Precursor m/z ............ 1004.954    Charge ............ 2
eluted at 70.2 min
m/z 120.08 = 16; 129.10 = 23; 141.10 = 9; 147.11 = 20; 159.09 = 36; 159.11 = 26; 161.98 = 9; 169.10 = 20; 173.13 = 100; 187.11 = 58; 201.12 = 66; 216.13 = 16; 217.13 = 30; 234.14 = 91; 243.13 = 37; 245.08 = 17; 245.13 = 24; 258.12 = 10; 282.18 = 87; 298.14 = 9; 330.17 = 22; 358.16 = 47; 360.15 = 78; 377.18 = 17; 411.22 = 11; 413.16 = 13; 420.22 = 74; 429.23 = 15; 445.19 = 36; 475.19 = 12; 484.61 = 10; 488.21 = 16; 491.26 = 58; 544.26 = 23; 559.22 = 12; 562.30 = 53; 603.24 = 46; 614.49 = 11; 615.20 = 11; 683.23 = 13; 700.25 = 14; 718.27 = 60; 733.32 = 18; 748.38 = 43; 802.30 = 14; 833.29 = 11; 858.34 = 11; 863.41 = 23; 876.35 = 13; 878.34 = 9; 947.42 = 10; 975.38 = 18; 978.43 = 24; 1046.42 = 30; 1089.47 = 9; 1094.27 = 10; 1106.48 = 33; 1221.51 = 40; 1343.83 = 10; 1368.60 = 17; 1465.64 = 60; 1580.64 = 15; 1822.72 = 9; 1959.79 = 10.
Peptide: VSIEDPFDQDDWAAWSK
Conf.: near certain
Other possibilities: none
Chemical formula: C91H125N21O31; Monoisotopic mass: 2007.8850 Da; Bond coverage: 13 of 16; Protein: Gamma-enolase (ENO2, P09104); Position in protein: 290-306; Observed mass: 2007.893 Da
Explained peaks:
m/z 120.08 = 16 (imm(F)); 129.10 = 23 (y(1)-18); 141.10 = 9 (?); 147.11 = 20 (y(1)); 159.09 = 36 (imm(W)); 159.11 = 26 (a(2)); 161.98 = 9 (?); 169.10 = 20 (b(2)-18); 173.13 = 100 (SI-28 internal); 187.11 = 58 (b(2)); 201.12 = 66 (SI internal); 216.13 = 16 (y(2)-18); 217.13 = 30 (PF-28 internal); 234.14 = 91 (y(2)); 243.13 = 37 (IE internal); 245.08 = 17 (ED internal); 245.13 = 24 (PF internal); 258.12 = 10 (WA internal); 282.18 = 87 (b(3)-18); 298.14 = 9 (?); 330.17 = 22 (SIE internal); 358.16 = 47 (IED internal); 360.15 = 78 (DPF internal); 377.18 = 17 (?); 411.22 = 11 (b(4)-18); 413.16 = 13 (?); 420.22 = 74 (y(3)); 429.23 = 15 (b(4)); 445.19 = 36 (SIED internal); 475.19 = 12 (?); 484.61 = 10 (?); 488.21 = 16 (PFDQ internal); 491.26 = 58 (y(4)); 544.26 = 23 (b(5)); 559.22 = 12 (?); 562.30 = 53 (y(5)); 603.24 = 46 (PFDQD internal); 614.49 = 11 (?); 615.20 = 11 (?); 683.23 = 13 (?); 700.25 = 14 (?); 718.27 = 60 (PFDQDD internal); 733.32 = 18 (y(12)^2); 748.38 = 43 (y(6)); 802.30 = 14 (?); 833.29 = 11 (?); 858.34 = 11 (?); 863.41 = 23 (y(7)); 876.35 = 13 (?); 878.34 = 9 (?); 947.42 = 10 (?); 975.38 = 18 (?); 978.43 = 24 (y(8)); 1046.42 = 30 (?); 1089.47 = 9 (?); 1094.27 = 10 (?); 1106.48 = 33 (y(9)); 1221.51 = 40 (y(10)); 1343.83 = 10 (?); 1368.60 = 17 (?); 1465.64 = 60 (y(12)); 1580.64 = 15 (?); 1822.72 = 9 (?); 1959.79 = 10 (?).

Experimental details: This one is from Homo sapiens. Conditions of this sample: clinical group: histologically normal; time: adult; material: lung; extract: basic reversed-phase peptide fractionation; method: basic reversed-phase fractionation, LTQ Orbitrap Velos; fraction: 09. Which fragmentation method? HCD.